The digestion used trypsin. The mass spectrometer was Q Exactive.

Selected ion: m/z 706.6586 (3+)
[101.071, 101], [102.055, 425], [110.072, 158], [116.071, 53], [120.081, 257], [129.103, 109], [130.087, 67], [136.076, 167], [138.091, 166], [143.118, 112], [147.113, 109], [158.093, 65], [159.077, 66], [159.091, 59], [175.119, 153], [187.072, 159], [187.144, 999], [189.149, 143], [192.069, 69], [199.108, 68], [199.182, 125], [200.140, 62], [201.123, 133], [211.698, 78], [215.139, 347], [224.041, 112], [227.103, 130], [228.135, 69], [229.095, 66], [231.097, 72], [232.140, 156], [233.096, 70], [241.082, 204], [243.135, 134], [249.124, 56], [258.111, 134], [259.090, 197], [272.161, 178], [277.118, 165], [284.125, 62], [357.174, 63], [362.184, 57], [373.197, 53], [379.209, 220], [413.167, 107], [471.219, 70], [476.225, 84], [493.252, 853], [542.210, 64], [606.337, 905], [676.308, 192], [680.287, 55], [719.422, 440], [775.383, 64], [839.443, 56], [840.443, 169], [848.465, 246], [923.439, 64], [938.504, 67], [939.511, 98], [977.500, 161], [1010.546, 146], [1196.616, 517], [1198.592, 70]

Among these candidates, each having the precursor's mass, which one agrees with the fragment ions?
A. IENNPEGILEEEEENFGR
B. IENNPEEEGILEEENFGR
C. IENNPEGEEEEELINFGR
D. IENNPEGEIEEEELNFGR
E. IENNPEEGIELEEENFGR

Option C. Matches among the b and y ions: 7 for A, 7 for B, 11 for C, 8 for D and 7 for E.

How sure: 99%
Fragment ions:
- E immonium, 102.055
- F immonium, 120.081
- y1-NH3, 158.093
- y1, 175.119
- a2, 215.139
- y2, 232.140
- b2, 243.135
- PEG internal, 284.125
- b3, 357.174
- y3-NH3, 362.184
- y3, 379.209
- PEGE internal, 413.167
- b4, 471.219
- y4-NH3, 476.225
- y4, 493.252
- PEGEE internal, 542.210
- y5, 606.337
- b6-NH3, 680.287
- y6, 719.422
- y7, 848.465
- y8, 977.500